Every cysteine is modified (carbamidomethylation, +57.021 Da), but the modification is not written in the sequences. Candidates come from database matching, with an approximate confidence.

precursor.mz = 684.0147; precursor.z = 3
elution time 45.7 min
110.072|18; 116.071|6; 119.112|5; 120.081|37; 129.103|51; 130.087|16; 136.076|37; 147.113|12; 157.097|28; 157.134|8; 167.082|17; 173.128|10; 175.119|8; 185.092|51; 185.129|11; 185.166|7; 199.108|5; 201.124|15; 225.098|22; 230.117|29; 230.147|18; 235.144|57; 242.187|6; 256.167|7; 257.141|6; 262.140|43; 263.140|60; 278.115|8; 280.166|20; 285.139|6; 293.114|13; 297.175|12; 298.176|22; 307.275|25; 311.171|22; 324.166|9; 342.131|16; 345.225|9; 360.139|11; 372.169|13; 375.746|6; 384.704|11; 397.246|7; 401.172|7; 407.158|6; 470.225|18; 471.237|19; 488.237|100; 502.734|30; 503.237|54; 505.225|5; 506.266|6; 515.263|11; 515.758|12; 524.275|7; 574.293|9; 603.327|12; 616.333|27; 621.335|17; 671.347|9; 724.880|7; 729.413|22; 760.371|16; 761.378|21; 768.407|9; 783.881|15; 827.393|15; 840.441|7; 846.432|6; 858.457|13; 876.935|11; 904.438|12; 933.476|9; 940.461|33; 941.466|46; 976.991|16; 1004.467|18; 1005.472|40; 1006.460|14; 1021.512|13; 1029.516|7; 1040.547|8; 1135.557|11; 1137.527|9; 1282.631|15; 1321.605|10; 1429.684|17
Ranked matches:
* PSIVSHFFNYEIKPEDK (prob. 0.99)
Chemical formula: C96H140N22O28
Ion assignments: y4 at 488.24, b2 at 185.09, y1-H2O at 129.10, y2 at 262.14, imm(Y) at 136.08, imm(F) at 120.08, a2 at 157.10, y5 at 616.33, y6 at 729.41, b6²⁺ at 311.17, b3 at 298.18, int(SH) at 225.10, b3-H2O at 280.17, int(VSHF) at 471.24, imm(H) at 110.07, y4-H2O at 470.23, b6 at 621.34, b2-H2O at 167.08, y11 at 1429.68, y1-NH3 at 130.09, y16²⁺ at 976.99, int(PED) at 342.13, y12²⁺ at 783.88, y13²⁺ at 827.39, y10 at 1282.63, int(SI) at 201.12, y8 at 1021.51, y7 at 858.46, int(YE) at 293.11, int(SHF) at 372.17, b6-H2O at 603.33, y1 at 147.11, b7²⁺ at 384.70, y9 at 1135.56, y14²⁺ at 876.94, b9²⁺ at 515.26, b11 at 1321.61, int(SI-CO) at 173.13, int(VSH) at 324.17, y15²⁺ at 933.48, b7 at 768.41, int(NY) at 278.12, y7-H2O at 840.44, b4 at 397.25, b9 at 1029.52, int(NYE) at 407.16, int(IK) at 242.19

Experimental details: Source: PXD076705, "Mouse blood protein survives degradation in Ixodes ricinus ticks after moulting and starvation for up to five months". The sample analysed here came from Ixodes ricinus. Sample details: material: whole tick protein extract (pooled ticks). Protease: trypsin. The peptide ions were fragmented by HCD; the mass spectrometer was Q Exactive HF.